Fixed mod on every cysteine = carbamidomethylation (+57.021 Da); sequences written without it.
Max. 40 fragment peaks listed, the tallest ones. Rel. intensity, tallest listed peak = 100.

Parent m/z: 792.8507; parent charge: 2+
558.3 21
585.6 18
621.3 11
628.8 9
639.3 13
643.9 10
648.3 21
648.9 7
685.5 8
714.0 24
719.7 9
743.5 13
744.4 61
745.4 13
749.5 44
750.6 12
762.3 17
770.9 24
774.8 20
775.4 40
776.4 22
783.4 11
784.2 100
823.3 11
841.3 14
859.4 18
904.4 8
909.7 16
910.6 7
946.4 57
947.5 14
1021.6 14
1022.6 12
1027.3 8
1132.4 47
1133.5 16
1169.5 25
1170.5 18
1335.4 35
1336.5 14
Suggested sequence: GTMYWSDWGNHPK[+6.0201]
Probability correct: 99%
PTMs: a heavy SILAC label on K13 | Formula: C66[13C]6H95N19O20S | Monoisotopic mass: 1583.6923 Da | Bonds covered: 8 of 12 | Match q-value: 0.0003 | Species: Mus musculus | Measured neutral mass: 1583.687 Da | Residues whose order the peaks leave open: G1-T2, G9-H11, P12-K13
Fragment annotation:
558.3  y5
639.3  b5 or y10-H2O++
648.3  y10++
714.0  y11++
744.4  y6
745.4  y6 isotope
784.2  precursor-H2O++
823.3  b7-H2O
841.3  b7
859.4  y7
946.4  y8
947.5  y8 isotope
1027.3  b8
1132.4  y9
1133.5  y9 isotope
1335.4  b11
1336.5  b11 isotope

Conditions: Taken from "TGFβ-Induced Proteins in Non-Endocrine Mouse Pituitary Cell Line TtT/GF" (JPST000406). Sample: Mus musculus. For digestion, trypsin was used. Data acquired on LTQ Orbitrap. Expect fragment mass errors of up to 0.5 m/z.